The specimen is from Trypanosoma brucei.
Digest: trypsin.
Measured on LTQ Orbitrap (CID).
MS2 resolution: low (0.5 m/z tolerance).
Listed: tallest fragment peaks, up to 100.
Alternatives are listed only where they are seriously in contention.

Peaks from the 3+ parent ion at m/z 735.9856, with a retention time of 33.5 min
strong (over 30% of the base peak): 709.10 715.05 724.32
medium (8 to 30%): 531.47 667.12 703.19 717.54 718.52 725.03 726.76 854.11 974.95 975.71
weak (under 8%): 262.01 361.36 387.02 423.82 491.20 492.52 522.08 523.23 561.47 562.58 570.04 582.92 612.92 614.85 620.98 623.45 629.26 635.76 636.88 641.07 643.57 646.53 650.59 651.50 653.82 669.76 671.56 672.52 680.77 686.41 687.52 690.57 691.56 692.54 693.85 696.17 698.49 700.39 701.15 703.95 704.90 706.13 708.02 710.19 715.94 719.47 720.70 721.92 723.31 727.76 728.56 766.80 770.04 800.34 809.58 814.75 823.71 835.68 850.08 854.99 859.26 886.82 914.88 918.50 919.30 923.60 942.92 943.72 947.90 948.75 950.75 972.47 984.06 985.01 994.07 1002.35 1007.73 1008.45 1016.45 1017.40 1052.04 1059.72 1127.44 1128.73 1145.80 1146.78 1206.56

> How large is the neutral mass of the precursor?
2204.935 Da, from (m/z − 1.00728) × 3.

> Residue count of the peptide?
Length: 18 residues.

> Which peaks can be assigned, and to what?
531.47: y9++, 667.12: y11++ +RD, 854.11: y14++ +NM[Oxidation]I, 918.50: y15++ +E, 974.95: y16++ +I

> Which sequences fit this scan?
{"EQIENM[Oxidation]IRDSEM[Oxidation]HAEADR": 0.99}

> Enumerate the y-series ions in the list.
y9, y11, y14, y15 and y16.

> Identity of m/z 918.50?
m/z 918.50 corresponds to y15++, i.e. the last 15 residues (ENMIRDSEMHAEADR), charge 2+.